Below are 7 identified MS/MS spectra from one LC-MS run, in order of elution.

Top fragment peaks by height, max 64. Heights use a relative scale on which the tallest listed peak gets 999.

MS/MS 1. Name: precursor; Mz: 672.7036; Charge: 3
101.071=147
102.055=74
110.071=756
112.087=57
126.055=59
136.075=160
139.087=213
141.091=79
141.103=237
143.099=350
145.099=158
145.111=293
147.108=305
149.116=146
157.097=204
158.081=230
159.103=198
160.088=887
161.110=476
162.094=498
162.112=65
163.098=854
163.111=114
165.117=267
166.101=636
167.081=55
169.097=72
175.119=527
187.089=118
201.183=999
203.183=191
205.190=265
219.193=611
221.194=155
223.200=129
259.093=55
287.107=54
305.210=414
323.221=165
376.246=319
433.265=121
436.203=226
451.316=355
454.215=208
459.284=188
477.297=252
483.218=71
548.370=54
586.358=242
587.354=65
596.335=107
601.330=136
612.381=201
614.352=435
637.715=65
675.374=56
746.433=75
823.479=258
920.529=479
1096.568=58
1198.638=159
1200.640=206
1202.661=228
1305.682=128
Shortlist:
1. (itraq8)-ATHPPSSNPPNPLLNR	99%
Error: +1.7 ppm; Bond coverage: 8 of 15; Order not fixed by the main ion series: P5-N8, P10-N11, P12-N15
Ions assigned:
immonium H: 110.071
immonium R-NH3: 112.087
y1: 175.119
cleaved tag: 305.210
b1: 376.246
b2-H2O: 459.284
b2: 477.297
internal PPSSN: 483.218
a3: 586.358
b3-H2O: 596.335
y5: 612.381
b3: 614.352
y7: 823.479
y8: 920.529
b8: 1096.568
y12: 1305.682

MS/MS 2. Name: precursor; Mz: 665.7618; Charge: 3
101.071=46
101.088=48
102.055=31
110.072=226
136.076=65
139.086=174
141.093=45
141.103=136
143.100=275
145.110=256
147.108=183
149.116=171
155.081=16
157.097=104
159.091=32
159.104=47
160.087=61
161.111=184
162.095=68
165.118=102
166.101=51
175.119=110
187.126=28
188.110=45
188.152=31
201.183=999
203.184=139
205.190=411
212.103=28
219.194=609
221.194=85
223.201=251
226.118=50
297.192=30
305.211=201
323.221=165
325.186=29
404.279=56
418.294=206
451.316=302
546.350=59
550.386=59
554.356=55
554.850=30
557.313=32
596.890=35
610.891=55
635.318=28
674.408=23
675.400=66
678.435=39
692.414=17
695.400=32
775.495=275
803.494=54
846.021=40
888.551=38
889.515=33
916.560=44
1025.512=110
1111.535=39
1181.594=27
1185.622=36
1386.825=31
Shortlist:
1. (itraq8)-LQEK(itraq8)LPGAVK(itraq8)	99%
Error: -1.0 ppm; Bond coverage: 8 of 9; Order not fixed by the main ion series: G7-A8
Ions assigned:
immonium Q: 101.071
immonium E: 102.055
cleaved tag: 305.211
b1: 418.294
y1: 451.316
b2: 546.350
y2: 550.386
b4 2+: 554.356
b5 2+: 610.891
b3: 675.400
y4: 678.435
y5: 775.495

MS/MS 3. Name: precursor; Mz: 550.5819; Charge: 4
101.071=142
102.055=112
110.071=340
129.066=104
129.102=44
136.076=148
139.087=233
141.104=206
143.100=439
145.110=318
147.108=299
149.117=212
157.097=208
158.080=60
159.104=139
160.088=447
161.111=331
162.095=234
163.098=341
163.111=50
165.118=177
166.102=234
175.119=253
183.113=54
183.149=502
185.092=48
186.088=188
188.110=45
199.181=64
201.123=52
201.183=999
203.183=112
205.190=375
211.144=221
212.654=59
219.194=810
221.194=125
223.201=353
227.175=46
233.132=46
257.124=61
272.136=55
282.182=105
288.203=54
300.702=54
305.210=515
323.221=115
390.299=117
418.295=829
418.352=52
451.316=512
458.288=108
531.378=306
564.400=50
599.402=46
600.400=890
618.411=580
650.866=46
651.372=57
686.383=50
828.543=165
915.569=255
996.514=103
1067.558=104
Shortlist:
1. (itraq8)-LISPLAGGAAEPPRNK(itraq8)	90%
Error: -0.5 ppm; Bond coverage: 7 of 15; Order not fixed by the main ion series: P4-L5, G7-E11, P12-N15
Ions assigned:
immonium E: 102.055
internal AGG: 186.088
internal AGGA: 257.124
internal PLA: 282.182
cleaved tag: 305.210
a1: 390.299
b1: 418.295
y1: 451.316
y5 2+: 458.288
b2: 531.378
b3-H2O: 600.400
b3: 618.411
y10 2+: 650.866
y10 2+ M+1: 651.372
y11 2+: 686.383
b5: 828.543
y5: 915.569

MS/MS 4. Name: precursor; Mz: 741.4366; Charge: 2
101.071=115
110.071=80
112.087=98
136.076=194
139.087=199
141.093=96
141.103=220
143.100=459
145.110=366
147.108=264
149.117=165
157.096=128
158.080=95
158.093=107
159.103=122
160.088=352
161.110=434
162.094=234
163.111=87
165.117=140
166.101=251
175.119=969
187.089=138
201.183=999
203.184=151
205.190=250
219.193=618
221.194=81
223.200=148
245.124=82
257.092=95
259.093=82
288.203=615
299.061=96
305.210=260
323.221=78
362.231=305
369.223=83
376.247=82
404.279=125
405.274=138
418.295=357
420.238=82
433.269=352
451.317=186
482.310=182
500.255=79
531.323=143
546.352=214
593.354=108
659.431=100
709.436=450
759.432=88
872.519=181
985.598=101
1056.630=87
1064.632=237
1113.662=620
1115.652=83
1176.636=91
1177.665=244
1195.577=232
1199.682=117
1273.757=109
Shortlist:
1. (itraq8)-GAILTTM(ox)LVSR	99%
Error: -0.2 ppm; Bond coverage: 5 of 10; Order not fixed by the main ion series: T5-S10
Ions assigned:
immonium R-NH3: 112.087
y1-NH3: 158.093
y1: 175.119
y2-NH3: 245.124
cleaved tag: 305.210
b1: 362.231
a2: 405.274
b2: 433.269
b3: 546.352
b4: 659.431
parent-CH4SO 2+: 709.436
y7-CH4SO: 759.432
y8-CH4SO: 872.519
y9-CH4SO: 985.598
y10-CH4SO: 1056.630

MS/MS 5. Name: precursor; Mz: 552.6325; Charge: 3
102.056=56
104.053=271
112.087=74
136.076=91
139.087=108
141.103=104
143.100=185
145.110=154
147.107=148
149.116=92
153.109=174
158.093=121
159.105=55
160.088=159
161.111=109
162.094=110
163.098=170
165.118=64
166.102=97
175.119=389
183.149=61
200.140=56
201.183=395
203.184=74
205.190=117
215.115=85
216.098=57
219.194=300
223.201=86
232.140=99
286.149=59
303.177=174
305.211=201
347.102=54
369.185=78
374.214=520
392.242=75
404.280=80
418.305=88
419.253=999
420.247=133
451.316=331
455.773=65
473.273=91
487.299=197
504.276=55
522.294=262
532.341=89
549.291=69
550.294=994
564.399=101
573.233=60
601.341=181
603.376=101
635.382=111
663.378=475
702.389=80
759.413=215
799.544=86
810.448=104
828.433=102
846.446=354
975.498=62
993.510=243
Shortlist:
1. (itraq8)-NMLFSGTNIAAGR	99%
Error: -0.7 ppm; Bond coverage: 12 of 12; Order not fixed by the main ion series: none
Ions assigned:
immonium M: 104.053
immonium R-NH3: 112.087
y1-NH3: 158.093
y1: 175.119
y2-NH3: 215.115
internal TN: 216.098
y2: 232.140
y3-NH3: 286.149
y3: 303.177
cleaved tag: 305.211
y4: 374.214
b1: 419.253
y5: 487.299
b2: 550.294
y6: 601.341
a3: 635.382
b3: 663.378
y7: 702.389
y8: 759.413
b4: 810.448
y9-H2O: 828.433
y9: 846.446
y10-H2O: 975.498
y10: 993.510

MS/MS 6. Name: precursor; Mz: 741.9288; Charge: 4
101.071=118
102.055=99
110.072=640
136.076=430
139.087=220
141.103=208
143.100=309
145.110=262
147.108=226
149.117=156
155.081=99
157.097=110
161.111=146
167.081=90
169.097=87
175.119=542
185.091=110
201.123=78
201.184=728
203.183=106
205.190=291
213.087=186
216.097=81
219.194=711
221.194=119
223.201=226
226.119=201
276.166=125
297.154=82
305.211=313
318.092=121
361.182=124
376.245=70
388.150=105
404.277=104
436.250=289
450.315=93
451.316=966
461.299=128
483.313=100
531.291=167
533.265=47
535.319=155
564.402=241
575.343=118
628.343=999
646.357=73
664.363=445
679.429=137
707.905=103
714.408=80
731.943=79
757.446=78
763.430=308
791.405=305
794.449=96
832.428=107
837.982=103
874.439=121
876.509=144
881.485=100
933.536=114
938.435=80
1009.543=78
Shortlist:
1. (itraq8)-MVEVLGPK(itraq8)PDLPAGASDDIK(itraq8)	99%
Error: +3.1 ppm; Bond coverage: 14 of 19; Order not fixed by the main ion series: P7-K8, P9-D10, L11-A13, G14-A15
Ions assigned:
immonium E: 102.055
internal GAS: 216.097
internal PAG: 226.119
internal PAGA: 297.154
cleaved tag: 305.211
internal SDD: 318.092
b1: 436.250
y1: 451.316
b2: 535.319
y2: 564.402
b3-H2O: 646.357
b3: 664.363
y3: 679.429
b8 2+: 731.943
b4: 763.430
y4: 794.449
b10 2+: 837.982
b5: 876.509
y5: 881.485
b6: 933.536
y7: 1009.543

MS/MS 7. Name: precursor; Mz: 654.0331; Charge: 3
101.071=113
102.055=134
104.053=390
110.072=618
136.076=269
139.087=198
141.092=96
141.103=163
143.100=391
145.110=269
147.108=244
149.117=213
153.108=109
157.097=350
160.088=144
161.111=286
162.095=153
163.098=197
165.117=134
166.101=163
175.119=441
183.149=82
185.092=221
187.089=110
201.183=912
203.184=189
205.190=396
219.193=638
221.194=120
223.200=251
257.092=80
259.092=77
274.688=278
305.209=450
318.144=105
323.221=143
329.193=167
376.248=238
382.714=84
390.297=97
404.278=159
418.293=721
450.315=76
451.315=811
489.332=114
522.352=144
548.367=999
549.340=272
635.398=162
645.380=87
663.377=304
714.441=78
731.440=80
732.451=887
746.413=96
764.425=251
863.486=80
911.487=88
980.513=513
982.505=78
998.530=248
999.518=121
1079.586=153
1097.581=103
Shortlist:
1. (itraq8)-IMNTFSVMPSPK(itraq8)	99%
Error: -0.4 ppm; Bond coverage: 11 of 11; Order not fixed by the main ion series: none
Ions assigned:
immonium M: 104.053
internal PS-CO: 157.097
internal PS: 185.092
y2 2+: 274.688
cleaved tag: 305.209
internal SVM: 318.144
a1: 390.297
b1: 418.293
y1: 451.315
y2: 548.367
b2: 549.340
y3: 635.398
b3: 663.377
y4-H2O: 714.441
y4: 732.451
b4-H2O: 746.413
b4: 764.425
y5: 863.486
b5: 911.487
b6-H2O: 980.513
b6: 998.530
b7-H2O: 1079.586
b7: 1097.581

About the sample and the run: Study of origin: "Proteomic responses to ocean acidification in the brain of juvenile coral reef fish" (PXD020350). Sample origin: Acanthochromis polyacanthus. The sample: material: whole brain; time: juvenile, 5 weeks old; extract: protein, tryptic peptides, SCX fractionated; mixed channels: control and elevated CO2 (short-term, long-term, inter-generational) for sensitive and tolerant parental phenotypes. Cleaved with trypsin. Instrument | Q Exactive HF.